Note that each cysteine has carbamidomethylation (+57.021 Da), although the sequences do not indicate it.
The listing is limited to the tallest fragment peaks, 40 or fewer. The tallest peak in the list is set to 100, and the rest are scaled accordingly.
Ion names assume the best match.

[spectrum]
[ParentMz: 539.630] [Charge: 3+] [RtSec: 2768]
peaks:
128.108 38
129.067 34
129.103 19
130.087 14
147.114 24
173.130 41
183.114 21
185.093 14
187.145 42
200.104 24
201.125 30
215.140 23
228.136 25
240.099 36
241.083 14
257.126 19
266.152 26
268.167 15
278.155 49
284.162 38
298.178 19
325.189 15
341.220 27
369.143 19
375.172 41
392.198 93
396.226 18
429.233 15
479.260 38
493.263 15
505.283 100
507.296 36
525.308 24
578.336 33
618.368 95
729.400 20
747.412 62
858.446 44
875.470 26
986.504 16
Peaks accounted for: 147.11 y1, 278.16 y2, 392.20 y3, 505.28 y4, 618.37 y5, 747.41 y6, 875.47 y7, 201.13 b2, 129.10 y1-H2O, 130.09 y1-NH3, 375.17 y3-NH3, 729.40 y6-H2O, 858.45 y7-NH3, 429.23 y7-H2O²⁺, 986.50 y8-NH3, 493.26 y8-H2O²⁺, 183.11 b2-H2O, 284.16 b3-H2O, 525.31 b6-H2O, 173.13 a2, 129.07 internal AG, 187.15 internal TL-CO, 200.10 internal AQ, 215.14 internal TL, 228.14 internal LN, 257.13 internal QQ, 341.22 internal LLN
Best hit: VTTLAGAQQELLNMK
Confidence: near certain, 99%
Mods: none
Theoretical neutral mass: 1615.8603 Da
Taxon: Homo sapiens
Observed mass: 1615.868 Da

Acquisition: In terms of species, the sample is from Homo sapiens. Proteins were digested with trypsin. Peptide fragmentation: HCD.